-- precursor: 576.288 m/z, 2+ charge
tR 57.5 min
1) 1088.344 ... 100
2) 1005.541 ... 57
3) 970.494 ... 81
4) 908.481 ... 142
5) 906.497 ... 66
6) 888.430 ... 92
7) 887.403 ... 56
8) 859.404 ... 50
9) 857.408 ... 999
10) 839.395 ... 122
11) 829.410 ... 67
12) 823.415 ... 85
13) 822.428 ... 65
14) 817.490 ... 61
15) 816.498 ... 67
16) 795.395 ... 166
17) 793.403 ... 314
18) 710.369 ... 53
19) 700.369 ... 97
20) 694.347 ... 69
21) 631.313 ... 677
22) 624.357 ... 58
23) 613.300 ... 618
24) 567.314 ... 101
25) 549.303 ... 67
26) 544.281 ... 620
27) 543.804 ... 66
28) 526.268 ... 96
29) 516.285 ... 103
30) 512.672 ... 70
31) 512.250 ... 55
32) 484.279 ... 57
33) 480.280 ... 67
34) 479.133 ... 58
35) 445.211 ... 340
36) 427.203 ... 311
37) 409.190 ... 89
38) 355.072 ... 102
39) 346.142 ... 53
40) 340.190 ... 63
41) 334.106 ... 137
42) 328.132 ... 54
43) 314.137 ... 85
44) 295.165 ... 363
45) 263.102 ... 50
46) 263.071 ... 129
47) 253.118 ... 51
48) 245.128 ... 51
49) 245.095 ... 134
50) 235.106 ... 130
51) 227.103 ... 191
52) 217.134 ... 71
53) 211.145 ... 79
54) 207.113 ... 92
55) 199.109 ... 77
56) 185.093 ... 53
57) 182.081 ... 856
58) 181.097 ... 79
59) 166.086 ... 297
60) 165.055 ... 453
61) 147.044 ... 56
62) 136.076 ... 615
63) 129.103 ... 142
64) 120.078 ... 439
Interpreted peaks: 182.081 (y1) | 295.165 (y2) | 245.095 (b2) | 346.142 (b3) | 445.211 (b4) | 544.281 (b5) | 631.313 (b6) | 857.408 (b8) | 970.494 (b9) | 181.097 (b2-CH4SO) | 328.132 (b3-H2O) | 427.203 (b4-H2O) | 480.280 (b5-CH4SO) | 526.268 (b5-H2O) | 567.314 (b6-CH4SO) | 613.300 (b6-H2O) | 793.403 (b8-CH4SO) | 839.395 (b8-H2O) | 906.497 (b9-CH4SO) | 516.285 (a5) | 829.410 (a8) | 185.093 (internal SP) | 199.109 (internal PT) | 227.103 (internal PE) | 314.137 (internal SPE) | 340.190 (internal PEL) | 484.279 (internal PTVVS) | 136.076 (immonium Y)
Call: M(+15.99)PTVVSPELY
How sure: confident
Molecular formula: C52H82N10O17S
Monoisotopic mass: 1150.5580 Da
Intensity explained: 65%
Source protein: 1-phosphatidylinositol 3-phosphate 5-kinase (PIKFYVE, Q9Y2I7)
Residues: 2063-2072
Observed mass: 1150.561 Da
Order not shown by the fragments: M1-P2, P7-E8

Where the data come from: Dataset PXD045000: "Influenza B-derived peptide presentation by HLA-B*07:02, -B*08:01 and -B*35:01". The sample was sourced from Homo sapiens. Conditions of this sample: strain: C1R.B*35:01; material: B-lymphoblastoid cells; genotype: transfected with HLA-B*35:01; treatment: uninfected; extract: HLA class I peptides immunopurified with W6/32 antibody; fraction: pool 3. Data were acquired on peptides that had not been treated with a protease. MS instrument: Q Exactive.